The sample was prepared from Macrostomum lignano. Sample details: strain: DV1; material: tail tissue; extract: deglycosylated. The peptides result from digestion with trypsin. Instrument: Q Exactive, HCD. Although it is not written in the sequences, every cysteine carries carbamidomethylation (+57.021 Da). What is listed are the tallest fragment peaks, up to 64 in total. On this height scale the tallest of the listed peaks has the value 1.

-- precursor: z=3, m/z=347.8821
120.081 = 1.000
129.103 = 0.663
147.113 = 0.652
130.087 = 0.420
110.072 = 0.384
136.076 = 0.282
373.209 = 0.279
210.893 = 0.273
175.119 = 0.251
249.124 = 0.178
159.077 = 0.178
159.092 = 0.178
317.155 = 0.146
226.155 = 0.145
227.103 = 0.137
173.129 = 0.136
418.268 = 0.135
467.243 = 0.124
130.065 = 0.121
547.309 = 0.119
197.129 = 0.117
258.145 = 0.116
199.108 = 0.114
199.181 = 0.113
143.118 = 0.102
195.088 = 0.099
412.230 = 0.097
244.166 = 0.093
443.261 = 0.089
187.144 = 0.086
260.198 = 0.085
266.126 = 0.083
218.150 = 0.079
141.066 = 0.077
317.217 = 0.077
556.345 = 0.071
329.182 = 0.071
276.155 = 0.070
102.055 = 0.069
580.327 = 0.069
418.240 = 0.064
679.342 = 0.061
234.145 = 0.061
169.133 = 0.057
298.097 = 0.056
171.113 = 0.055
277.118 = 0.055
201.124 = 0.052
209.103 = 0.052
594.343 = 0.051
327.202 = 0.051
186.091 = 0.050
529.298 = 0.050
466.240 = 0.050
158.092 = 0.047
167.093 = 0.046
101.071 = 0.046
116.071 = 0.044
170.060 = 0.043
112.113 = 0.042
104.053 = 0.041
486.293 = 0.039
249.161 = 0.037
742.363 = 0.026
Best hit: TKGGVLLPEK
Probability correct: 99%
Chemical formula: C47H84N12O14; Bond coverage: 5 of 9; Observed mass: 1040.624 Da; Residues whose order the peaks leave open: T1-V5
Identified fragments: imm E (102.055) | y1-H2O+ (129.103) | y1-NH3+ (130.087) | y1+ (147.113) | y2-H2O+ (258.145) | y2+ (276.155) | internal-GGVL (327.202) | y3+ (373.209) | b5+ (443.261) | y4+ (486.293) | b6+ (556.345)